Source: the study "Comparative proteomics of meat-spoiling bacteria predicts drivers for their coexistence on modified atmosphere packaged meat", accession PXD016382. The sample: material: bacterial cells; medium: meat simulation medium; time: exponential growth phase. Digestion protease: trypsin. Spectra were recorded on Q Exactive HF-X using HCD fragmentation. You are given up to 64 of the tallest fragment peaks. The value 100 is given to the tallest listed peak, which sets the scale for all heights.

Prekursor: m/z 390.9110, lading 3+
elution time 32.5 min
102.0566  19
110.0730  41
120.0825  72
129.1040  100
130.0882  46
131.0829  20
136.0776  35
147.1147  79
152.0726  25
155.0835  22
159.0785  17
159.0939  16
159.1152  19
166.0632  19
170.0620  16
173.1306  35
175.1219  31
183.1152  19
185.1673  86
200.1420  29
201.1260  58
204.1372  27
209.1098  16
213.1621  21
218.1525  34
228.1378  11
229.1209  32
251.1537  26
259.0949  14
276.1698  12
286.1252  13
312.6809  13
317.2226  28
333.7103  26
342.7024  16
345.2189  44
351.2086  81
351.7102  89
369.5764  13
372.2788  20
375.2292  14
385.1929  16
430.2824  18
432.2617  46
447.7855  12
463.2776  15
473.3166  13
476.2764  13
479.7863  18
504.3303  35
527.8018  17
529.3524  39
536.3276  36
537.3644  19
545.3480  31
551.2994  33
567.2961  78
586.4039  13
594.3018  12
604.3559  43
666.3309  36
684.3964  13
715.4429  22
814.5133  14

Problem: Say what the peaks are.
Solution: 129.1040 y1-H2O | 130.0882 y1-NH3 | 147.1147 y1 | 159.1152 y3²⁺ | 185.1673 a2 | 200.1420 y2-H2O | 201.1260 y2-NH3 | 213.1621 b2 | 218.1525 y2 | 317.2226 y3 | 342.7024 b6²⁺ | 369.5764 precursor-CH4SO³⁺ | 447.7855 y9-CH4SO²⁺ | 479.7863 y9²⁺ | 504.3303 y10-CH4SO²⁺ | 536.3276 y10²⁺ | 537.3644 b5 | 684.3964 b6

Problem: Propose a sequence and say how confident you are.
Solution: VLRPAM(+15.99)VAVAK
Assignment confidence: confident, 99%

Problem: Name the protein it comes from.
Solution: Protein GrpE (grpE, A0AB35FX29, Leuconostoc gelidum), residues 179 to 189 (other genes whose proteins hold it: 1).

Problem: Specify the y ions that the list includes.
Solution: y1, y2, y3, y9 and y10.

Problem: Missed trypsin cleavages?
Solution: Missed sites: 0.